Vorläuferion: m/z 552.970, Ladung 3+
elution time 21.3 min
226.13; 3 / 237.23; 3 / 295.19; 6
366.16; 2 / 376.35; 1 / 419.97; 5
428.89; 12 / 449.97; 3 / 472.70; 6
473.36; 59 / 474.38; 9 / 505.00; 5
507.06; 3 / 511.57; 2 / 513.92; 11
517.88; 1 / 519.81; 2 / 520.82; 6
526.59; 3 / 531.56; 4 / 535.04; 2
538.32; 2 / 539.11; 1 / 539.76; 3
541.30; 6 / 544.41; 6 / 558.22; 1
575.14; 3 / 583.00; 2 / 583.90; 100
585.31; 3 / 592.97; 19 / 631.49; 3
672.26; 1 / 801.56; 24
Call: [TMT6plex]-QAENEPQSAPK[TMT6plex] [firm]
Modified residues: a TMT 6/10/11-plex tag on the N-terminus and a TMT 6/10/11-plex tag on K11
Chemical formula: C65[13C]8H119N17[15N]2O24
Calculated monoisotopic mass: 1655.8884 Da
Matched intensity: 77%
Backbone bonds with an ion: 5 of 10
From protein: Secretogranin-2 (SCG2, P13521)
Taxon: Homo sapiens
Observed mass: 1655.888 Da
Residues the ladder does not order: Q1-E5, P10-K11
Ions assigned: y2 at 473.36 | y2++ at 237.23 | y3 at 544.41 | y4 at 631.49 | y6++ at 428.89 | b5 at 801.56 | b6++ at 449.97 | b7++ at 513.92 | b9++ at 592.97 | b9-H2O++ at 583.90 | y2 M+1 at 474.38

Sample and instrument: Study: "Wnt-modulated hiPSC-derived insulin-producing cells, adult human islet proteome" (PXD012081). Sample: Homo sapiens. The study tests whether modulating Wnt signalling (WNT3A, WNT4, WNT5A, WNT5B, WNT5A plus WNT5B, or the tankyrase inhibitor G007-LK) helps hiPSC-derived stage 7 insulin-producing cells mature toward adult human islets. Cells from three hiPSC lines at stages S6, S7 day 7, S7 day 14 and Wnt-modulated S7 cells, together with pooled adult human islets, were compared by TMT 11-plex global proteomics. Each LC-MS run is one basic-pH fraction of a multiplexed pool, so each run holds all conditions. Recorded for this sample: run type: fraction series; material: hiPSC-derived pancreatic endocrine cells and adult pancreatic islets (mixed in TMT pool); extract: basic pH reversed-phase peptide fraction. Protein cleavage by trypsin. Run on Orbitrap Fusion, fragmented with CID. Expect fragment mass errors of up to 0.5 m/z.